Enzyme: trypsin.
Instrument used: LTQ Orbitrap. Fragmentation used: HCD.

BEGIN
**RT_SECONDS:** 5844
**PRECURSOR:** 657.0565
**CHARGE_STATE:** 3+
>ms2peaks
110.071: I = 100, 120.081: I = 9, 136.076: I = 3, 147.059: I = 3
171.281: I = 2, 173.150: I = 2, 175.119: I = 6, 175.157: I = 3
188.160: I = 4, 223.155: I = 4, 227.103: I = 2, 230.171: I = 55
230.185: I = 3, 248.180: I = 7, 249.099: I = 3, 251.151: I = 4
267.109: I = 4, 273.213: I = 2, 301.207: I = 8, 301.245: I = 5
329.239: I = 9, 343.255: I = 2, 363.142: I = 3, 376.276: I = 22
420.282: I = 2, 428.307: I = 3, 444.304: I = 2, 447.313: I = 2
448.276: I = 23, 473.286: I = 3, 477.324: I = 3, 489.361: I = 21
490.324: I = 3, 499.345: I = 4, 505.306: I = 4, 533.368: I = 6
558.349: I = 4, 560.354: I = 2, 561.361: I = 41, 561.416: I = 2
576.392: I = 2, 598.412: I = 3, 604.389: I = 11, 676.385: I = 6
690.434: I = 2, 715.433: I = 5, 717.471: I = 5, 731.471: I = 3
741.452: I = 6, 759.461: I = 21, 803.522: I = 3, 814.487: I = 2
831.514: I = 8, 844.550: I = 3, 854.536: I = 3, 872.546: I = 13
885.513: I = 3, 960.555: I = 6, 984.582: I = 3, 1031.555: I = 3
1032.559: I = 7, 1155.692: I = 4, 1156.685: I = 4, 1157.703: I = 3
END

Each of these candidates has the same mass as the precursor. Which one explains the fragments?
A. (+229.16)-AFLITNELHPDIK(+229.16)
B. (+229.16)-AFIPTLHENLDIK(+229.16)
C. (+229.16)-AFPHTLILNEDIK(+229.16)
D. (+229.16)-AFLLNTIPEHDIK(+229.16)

Candidate B, (+229.16)-AFIPTLHENLDIK(+229.16). Per candidate, the matched b and y ions number 6 for A, 12 for B, 7 for C and 7 for D.

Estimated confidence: firm, 99%
Interpreted peaks: 110.071 -> H immonium, 120.081 -> F immonium, 223.155 -> int. LH-CO, 230.171 -> whole tag, 249.099 -> int. HE-H2O, 251.151 -> int. LH, 267.109 -> int. HE, 273.213 -> a_1, 301.207 -> b_1, 376.276 -> y_1, 420.282 -> a_2, 448.276 -> b_2, 489.361 -> y_2, 505.306 -> b_7++, 533.368 -> a_3, 561.361 -> b_3, 604.389 -> y_3, 717.471 -> y_4, 741.452 -> b_5-H2O, 759.461 -> b_5, 814.487 -> y_5-NH3, 831.514 -> y_5, 844.550 -> a_6, 854.536 -> b_6-H2O, 872.546 -> b_6, 960.555 -> y_6
Probable second peptide in the scan: (+229.16)-FIADQLDHLNVTK(+229.16) (3+), giving 477.324 -> y_2, 490.324 -> b_2, 576.392 -> y_3, 676.385 -> b_4, 690.434 -> y_4, 803.522 -> y_5, 1032.559 -> b_7